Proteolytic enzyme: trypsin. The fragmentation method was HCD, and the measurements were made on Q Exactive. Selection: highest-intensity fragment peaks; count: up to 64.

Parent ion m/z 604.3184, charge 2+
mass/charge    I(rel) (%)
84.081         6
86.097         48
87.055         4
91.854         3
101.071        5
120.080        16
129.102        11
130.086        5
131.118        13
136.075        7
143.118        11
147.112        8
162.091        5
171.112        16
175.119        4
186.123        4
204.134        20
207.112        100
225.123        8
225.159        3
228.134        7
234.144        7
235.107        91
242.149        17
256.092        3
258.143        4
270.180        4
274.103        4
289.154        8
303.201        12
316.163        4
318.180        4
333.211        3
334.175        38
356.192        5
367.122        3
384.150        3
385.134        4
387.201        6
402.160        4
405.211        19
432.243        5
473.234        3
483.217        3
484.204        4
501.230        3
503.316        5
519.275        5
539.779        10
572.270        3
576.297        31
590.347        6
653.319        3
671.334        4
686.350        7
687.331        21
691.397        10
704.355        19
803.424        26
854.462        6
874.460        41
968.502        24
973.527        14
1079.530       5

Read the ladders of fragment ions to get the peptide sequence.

The precursor, m/z 604.3184 with charge state 2+, has neutral mass 1206.622 Da.

The y series is read from the C-terminus and starts from water plus a proton (19.018):
y1 147.112: +128.094 = K
y2 204.134: +57.022 = G
y3 303.201: +99.067 = V
y4 432.243: +129.042 = E
y5 519.275: +87.032 = S
y6 576.297: +57.022 = G
y7 704.355: +128.058 = Q
y8 803.424: +99.069 = V
y9 874.460: +71.036 = A
y10 973.527: +99.067 = V
From the last y ion to the whole peptide (MH+): 234.10 = a gap that could be A + Y, or F + S, or H + P

The b series is read from the N-terminus and starts from a proton (1.007):
b2 235.107: +234.100 = a gap that could be A + Y, or F + S, or H + P
b3 334.175: +99.068 = V
b4 405.211: +71.036 = A

What the steps support is <234.100>VAVQGSEVGK; they leave the rest open.

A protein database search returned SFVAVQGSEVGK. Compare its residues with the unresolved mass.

The gap of 234.100 is SF, calculated 234.100.
Calculated mass 1206.624 Da; observed 1206.622 Da.

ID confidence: 99%
What each peak is: 84.081 (imm. K-NH3); 101.071 (imm. Q); 120.080 (imm. F); 129.102 (y1-H2O+); 130.086 (y1-NH3+); 143.118 (VA-CO internal); 147.112 (y1+); 171.112 (VA internal); 186.123 (y2-H2O+); 204.134 (y2+); 207.112 (a2+); 228.134 (VQ internal); 235.107 (b2+); 256.092 (GSE-H2O internal); 270.180 (VAV internal); 274.103 (GSE internal); 303.201 (y3+); 316.163 (b3-H2O+); 318.180 (FVA internal); 334.175 (b3+); 356.192 (AVQG internal); 387.201 (b4-H2O+); 402.160 (QGSE internal); 405.211 (b4+); 432.243 (y4+); 519.275 (y5+); 576.297 (y6+); 686.350 (y7-H2O+); 687.331 (y7-NH3+); 704.355 (y7+); 803.424 (y8+); 874.460 (y9+); 973.527 (y10+)